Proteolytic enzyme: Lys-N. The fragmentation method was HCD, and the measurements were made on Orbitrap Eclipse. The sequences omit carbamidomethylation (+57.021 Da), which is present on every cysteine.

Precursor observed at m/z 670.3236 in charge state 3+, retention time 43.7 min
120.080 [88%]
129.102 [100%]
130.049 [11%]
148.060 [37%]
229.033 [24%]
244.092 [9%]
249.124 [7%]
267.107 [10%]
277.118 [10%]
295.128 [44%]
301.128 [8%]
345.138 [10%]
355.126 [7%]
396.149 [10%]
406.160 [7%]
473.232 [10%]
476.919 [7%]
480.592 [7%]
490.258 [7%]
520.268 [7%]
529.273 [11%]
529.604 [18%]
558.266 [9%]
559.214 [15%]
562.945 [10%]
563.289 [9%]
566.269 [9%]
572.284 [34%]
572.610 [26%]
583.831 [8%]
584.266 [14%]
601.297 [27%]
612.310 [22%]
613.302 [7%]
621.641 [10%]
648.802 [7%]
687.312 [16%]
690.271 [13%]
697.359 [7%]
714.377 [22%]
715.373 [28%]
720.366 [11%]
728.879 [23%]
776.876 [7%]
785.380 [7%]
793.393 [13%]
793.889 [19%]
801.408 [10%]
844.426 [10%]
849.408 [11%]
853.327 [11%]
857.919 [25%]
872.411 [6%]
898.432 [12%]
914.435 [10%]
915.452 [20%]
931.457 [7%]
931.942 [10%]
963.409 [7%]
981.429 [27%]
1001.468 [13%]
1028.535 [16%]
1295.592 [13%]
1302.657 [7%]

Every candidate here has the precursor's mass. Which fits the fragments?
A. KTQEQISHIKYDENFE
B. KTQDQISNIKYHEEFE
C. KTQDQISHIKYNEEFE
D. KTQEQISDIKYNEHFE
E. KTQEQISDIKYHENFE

Answer: B (KTQDQISNIKYHEEFE). How many b and y ions match? 4 for A, 16 for B, 11 for C, 4 for D and 4 for E.

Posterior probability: 99%
Explained peaks:
* 120.080 = imm. F
* 130.049 = y1-H2O
* 148.060 = y1
* 244.092 = int(QD)
* 267.107 = int(HE)
* 277.118 = y2-H2O
* 295.128 = y2
* 301.128 = int(YH)
* 345.138 = int(TQD)
* 396.149 = int(HEE)
* 406.160 = y3-H2O
* 473.232 = b4
* 558.266 = int(KYHE)
* 559.214 = int(YHEE)
* 584.266 = b5-NH3
* 601.297 = b5
* 690.271 = y5
* 714.377 = b6
* 720.366 = b12-NH3++
* 728.879 = b12++
* 793.393 = b13++
* 793.889 = b13++ 13C
* 801.408 = b7
* 849.408 = b14-NH3++
* 853.327 = y6
* 857.919 = b14++
* 898.432 = b8-NH3
* 915.452 = b8
* 931.457 = b15++
* 981.429 = y7
* 1028.535 = b9
* 1295.592 = y10
* 1302.657 = b11-NH3